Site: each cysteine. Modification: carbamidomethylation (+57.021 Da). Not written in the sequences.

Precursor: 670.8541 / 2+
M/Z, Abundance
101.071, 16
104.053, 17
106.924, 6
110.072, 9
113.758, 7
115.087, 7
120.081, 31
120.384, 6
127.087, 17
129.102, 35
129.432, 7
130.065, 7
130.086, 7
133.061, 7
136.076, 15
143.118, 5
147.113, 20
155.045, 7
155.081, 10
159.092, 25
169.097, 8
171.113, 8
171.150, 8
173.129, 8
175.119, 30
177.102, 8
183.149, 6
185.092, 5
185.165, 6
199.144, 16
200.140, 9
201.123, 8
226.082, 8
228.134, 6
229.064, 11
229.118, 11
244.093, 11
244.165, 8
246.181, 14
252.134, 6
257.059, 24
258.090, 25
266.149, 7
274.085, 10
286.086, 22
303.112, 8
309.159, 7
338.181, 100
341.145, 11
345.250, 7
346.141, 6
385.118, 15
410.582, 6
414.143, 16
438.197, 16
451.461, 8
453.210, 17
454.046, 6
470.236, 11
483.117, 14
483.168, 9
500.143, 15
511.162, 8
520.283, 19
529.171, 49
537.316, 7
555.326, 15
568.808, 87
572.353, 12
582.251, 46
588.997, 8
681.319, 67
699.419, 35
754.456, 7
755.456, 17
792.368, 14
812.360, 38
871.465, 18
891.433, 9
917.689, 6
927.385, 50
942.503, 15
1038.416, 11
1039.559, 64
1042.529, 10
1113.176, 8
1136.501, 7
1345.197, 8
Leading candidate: FGPPAGDPAWVVK
Conf.: 99%
Mods: none; Molecular formula: C65H93N15O16; Mass error: +0.9 ppm; Explained intensity: 32%; Bond coverage: 8 of 12; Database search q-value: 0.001; Protein's organism: Mycobacterium tuberculosis; Neutral mass: 1339.694 Da; Residues the ladder does not order: F1-G2, G6-D7, P8-W10
Peak labels:
| m/z | ion |
|---|---|
| 120.081 | imm(F) |
| 129.102 | y1-H2O |
| 130.086 | y1-NH3 |
| 147.113 | y1 |
| 159.092 | imm(W) |
| 177.102 | a2 |
| 244.093 | int. AGD |
| 246.181 | y2 |
| 252.134 | int. GPP |
| 266.149 | int. PPA |
| 341.145 | int. PAGD |
| 345.250 | y3 |
| 438.197 | int. PPAGD |
| 470.236 | b5 |
| 520.283 | y10(2+) |
| 568.808 | y11(2+) |
| 699.419 | y6 |
| 792.368 | b9-H2O |
| 871.465 | y8 |
| 942.503 | y9 |
| 1039.559 | y10 |

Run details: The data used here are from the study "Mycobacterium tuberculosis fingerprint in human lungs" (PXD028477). Species listed for the study: Homo sapiens and Mycobacterium tuberculosis H37Rv. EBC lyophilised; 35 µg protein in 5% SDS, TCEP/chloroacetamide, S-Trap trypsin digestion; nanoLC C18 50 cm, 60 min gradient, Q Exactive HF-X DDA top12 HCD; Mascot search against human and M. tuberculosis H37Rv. Sample details: material: exhaled breath condensate; extract: total protein, trypsin digest. Digestion protease: trypsin. Instrument for these spectra: Q Exactive HF-X.